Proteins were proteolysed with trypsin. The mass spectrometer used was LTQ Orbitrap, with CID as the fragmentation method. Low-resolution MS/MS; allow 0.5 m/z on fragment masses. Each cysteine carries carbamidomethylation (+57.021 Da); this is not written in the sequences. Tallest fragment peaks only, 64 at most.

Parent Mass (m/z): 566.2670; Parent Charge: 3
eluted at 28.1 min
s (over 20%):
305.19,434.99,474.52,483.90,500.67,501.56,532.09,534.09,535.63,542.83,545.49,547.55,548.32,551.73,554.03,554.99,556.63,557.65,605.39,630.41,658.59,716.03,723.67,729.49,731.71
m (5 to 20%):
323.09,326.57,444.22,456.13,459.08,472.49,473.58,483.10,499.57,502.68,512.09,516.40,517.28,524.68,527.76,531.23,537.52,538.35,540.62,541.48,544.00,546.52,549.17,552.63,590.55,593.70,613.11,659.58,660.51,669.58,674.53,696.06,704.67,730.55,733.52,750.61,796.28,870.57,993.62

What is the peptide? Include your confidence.
VHDPSITSEGEGQQGR
Probability: 99%
Alternative assignments: none close

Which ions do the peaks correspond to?
483.90 is b9^2, 524.68 is y10^2, 545.49 is y5, 546.52 is y5 13C, 605.39 is b12^2, 669.58 is b13^2, 733.52 is b14^2

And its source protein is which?
IFT80/172/WDR35 TPR domain-containing protein (Tb10.70.6920, Q38CC3), residues 446 to 461.